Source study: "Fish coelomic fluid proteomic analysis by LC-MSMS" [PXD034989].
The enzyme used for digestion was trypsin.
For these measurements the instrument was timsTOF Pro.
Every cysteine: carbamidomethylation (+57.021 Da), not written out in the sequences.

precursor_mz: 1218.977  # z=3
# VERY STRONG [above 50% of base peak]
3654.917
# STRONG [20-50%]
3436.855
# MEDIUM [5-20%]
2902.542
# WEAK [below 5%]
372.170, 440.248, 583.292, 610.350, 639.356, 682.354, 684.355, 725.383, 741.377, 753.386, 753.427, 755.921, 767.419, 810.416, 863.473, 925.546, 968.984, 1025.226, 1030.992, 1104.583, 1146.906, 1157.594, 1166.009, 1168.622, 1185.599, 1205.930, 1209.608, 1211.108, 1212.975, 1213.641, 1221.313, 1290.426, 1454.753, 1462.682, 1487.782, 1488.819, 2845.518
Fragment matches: b6 583.292, b7 682.354, y6 684.355, y7 741.377, b8 753.386, y15^2 755.921, b9 810.416, y22^2 1104.583, y23^2 1168.622, parent-H2O^3 1212.975, y28 2845.518, y29 2902.542, y35 3436.855, parent 3654.917
Leading candidate: MSPPVAVAGPDVVVQPGETVTLSGIQSLALGDAHITK
Reliability: highly likely, 90%
Modifications: none; Elemental formula: C161H268N42O52S; Intensity explained: 81%; Bond coverage: 10 of 36; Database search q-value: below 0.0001; Residues whose order the peaks leave open: M1-S2, P3-A6, P10-V14, P16-L22, S23-L30, D32-K37